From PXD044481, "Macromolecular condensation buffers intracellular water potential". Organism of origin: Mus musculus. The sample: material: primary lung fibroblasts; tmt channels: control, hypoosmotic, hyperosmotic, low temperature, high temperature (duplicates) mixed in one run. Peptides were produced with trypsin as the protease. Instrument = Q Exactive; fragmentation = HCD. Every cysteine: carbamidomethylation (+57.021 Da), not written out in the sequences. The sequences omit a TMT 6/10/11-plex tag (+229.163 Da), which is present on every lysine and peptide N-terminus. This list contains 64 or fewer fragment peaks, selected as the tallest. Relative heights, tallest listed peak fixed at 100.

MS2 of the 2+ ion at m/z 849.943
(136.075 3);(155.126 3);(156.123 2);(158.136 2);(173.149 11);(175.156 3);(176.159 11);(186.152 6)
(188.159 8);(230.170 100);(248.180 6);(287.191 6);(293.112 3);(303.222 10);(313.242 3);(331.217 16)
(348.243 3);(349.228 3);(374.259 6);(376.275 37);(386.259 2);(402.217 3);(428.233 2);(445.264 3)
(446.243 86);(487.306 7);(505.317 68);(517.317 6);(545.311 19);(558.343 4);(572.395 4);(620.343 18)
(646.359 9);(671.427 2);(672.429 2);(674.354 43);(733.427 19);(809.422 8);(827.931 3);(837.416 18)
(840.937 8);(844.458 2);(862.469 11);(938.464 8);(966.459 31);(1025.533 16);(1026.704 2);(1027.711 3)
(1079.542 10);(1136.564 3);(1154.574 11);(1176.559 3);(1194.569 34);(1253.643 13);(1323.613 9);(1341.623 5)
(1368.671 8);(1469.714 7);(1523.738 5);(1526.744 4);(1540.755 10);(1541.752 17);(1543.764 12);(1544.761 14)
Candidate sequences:
1. TDVEYELDEK: 0.99
Modified residues: only the fixed ones
Elemental formula: C69[13C]8H121N13[15N]2O27
Theoretical neutral mass: 1697.8765 Da
Share of listed intensity explained: 79%
Bonds covered: 9 of 9
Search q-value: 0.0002
Observed mass: 1697.871 Da
Stretches of unproven order: none
Explained peaks: immonium Y at 136.08; tag ion at 230.17; EY internal at 293.11; a1 at 303.22; b1 at 331.22; y1 at 376.28; b2-H2O at 428.23; b2 at 446.24; y2-H2O at 487.31; y2 at 505.32; a3 at 517.32; b3 at 545.31; y3 at 620.34; a4 at 646.36; b4 at 674.35; y4 at 733.43; a5 at 809.42; b5 at 837.42; precursor-H2O^2 at 840.94; y5-H2O at 844.46; y5 at 862.47; a6 at 938.46; b6 at 966.46; y6 at 1025.53; b7 at 1079.54; y7-H2O at 1136.56; y7 at 1154.57; b8-H2O at 1176.56; b8 at 1194.57; y8 at 1253.64; b9 at 1323.61; y9 at 1368.67